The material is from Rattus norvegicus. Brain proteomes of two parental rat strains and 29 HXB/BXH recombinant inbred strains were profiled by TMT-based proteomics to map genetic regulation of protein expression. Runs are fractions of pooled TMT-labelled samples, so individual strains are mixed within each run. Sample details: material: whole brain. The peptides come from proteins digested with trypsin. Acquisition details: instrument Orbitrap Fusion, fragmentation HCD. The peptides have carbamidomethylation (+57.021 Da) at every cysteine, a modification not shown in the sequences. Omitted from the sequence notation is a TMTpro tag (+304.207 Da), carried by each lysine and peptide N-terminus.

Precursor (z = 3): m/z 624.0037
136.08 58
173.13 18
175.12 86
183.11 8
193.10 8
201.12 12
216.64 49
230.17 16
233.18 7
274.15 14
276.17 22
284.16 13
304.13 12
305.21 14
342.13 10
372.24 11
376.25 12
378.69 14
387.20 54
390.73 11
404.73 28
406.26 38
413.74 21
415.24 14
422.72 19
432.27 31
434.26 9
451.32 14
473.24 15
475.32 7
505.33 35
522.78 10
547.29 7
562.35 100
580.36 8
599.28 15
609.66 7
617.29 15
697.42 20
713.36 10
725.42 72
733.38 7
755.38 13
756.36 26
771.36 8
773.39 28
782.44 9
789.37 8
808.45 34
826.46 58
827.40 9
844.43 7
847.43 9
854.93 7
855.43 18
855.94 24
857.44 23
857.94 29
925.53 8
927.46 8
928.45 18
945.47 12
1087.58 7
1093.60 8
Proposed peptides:
* TVGYTVTAPEDTRR: confident
Mods: only the fixed ones
Chemical formula: C74[13C]7H133N21[15N]2O27
Theoretical neutral mass: 1868.9917 Da
Intensity explained: 71%
Backbone bonds with an ion: 11 of 13
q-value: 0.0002
Source protein: Phosphomannomutase (Pmm2, B5DF46)
Organism: Rattus norvegicus
Residues whose order the peaks leave open: P9-E10, T12-R13
Interpreted peaks: {"136.08": "immonium Y", "173.13": "TV-CO internal", "175.12": "y1", "183.11": "TV-H2O internal", "201.12": "TV internal", "216.64": "y3++", "274.15": "y4++", "305.21": "tag ion", "342.13": "PED internal", "378.69": "y6-NH3++", "387.20": "y6++", "406.26": "b1", "415.24": "y3-NH3", "422.72": "y7++", "432.27": "y3", "473.24": "y8++", "505.33": "b2", "522.78": "y9++", "547.29": "y4", "562.35": "b3", "599.28": "PEDTR internal", "697.42": "a4", "725.42": "b4", "755.38": "y6-H2O", "756.36": "y6-NH3", "773.39": "y6", "808.45": "b5-H2O", "826.46": "b5", "827.40": "y7-NH3", "844.43": "y7", "925.53": "b6", "927.46": "y8-H2O", "928.45": "y8-NH3", "945.47": "y8"}